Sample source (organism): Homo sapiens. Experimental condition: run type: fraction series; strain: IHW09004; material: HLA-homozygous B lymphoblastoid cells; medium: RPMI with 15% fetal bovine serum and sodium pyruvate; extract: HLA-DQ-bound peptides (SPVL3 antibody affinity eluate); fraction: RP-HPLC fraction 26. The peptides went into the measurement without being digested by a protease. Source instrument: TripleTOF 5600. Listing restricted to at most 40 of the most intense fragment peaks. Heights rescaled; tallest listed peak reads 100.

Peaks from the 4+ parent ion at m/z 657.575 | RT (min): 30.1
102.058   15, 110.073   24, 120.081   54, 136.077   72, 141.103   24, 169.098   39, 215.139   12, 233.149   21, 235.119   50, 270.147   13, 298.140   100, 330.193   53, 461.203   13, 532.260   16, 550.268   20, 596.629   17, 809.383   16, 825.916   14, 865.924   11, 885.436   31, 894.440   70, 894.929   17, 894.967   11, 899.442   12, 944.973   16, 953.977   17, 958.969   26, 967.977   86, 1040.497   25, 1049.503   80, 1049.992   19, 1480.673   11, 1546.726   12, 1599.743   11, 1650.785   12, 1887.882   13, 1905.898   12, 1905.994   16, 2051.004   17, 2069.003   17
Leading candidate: HPISDHEATLRCWALGFYPAEIT
Assignment confidence: 45%
Alternatives: HPLSDHEATLRCWALGFYPAEIT [45%]
Neutral mass: 2626.271 Da
What each peak is under the best match: 233.149 (y2 +IT); 235.119 (b2 +HP); 550.268 (b5 +ISD); 1546.726 (b13); 809.383 (b14^2 +A); 865.924 (b15^2 +L); 894.440 (b16^2 +G); 596.629 (b16^3); 967.977 (b17^2 +F); 1049.503 (b18^2 +Y); 102.058 (y1-H2O); 215.139 (y2-H2O); 330.193 (b3-H2O); 532.260 (b5-H2O); 1599.743 (b14-H2O); 885.436 (b16-H2O^2); 958.969 (b17-H2O^2); 1040.497 (b18-H2O^2); 141.103 (internal PA-CO); 169.098 (internal PA); 298.140 (internal PAE); 461.203 (internal YPAE); 110.073 (imm(H)); 120.081 (imm(F)); 136.077 (imm(Y)); 894.929 (b16^2 M+1); 1049.992 (b18^2 M+1)